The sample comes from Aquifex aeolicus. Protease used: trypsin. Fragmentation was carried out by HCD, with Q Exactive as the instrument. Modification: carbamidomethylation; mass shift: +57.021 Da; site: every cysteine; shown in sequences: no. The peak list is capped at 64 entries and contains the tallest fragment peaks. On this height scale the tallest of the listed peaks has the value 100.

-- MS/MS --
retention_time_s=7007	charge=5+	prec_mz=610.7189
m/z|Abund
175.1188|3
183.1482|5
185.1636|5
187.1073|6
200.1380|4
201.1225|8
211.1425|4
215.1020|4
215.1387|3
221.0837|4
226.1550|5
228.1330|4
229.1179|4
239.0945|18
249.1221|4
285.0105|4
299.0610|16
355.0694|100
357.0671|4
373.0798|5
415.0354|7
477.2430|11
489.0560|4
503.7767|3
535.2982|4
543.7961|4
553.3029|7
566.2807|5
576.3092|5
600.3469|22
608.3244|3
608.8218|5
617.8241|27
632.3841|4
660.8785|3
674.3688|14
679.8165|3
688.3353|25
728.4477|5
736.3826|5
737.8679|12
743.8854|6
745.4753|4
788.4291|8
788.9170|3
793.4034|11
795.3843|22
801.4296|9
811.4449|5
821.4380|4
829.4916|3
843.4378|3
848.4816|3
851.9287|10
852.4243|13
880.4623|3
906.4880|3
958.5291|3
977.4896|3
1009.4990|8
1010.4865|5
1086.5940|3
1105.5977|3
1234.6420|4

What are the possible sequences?
  KPHVGILSTGDEILDVCEEQTKPSQIR, probability 0.99

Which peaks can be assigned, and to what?
- 617.8241: b12^2
- 688.3353: y11^2
- 795.3843: y13^2
- 600.3469: y5
- 674.3688: b13^2
- 852.4243: y14^2+i
- 737.8679: y12^2
- 851.9287: y14^2
- 788.4291: b15^2
- 553.3029: b11^2
- 226.1550: b2
- 608.8218: b12-H2O^2
- 728.4477: y6
- 632.3841: b6
- 1234.6420: b12
- 543.7961: y9^2
- 745.4753: b7
- 175.1188: y1
- 829.4916: y7
- 1105.5977: b11
- 679.8165: y11-NH3^2
- 608.3244: y10^2
- 1086.5940: y9

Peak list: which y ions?
y1, y5, y6, y7, y9, y10, y11, y12, y13 and y14.

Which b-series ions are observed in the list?
b2, b6, b7, b11, b12, b13 and b15.

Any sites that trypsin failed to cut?
It has none.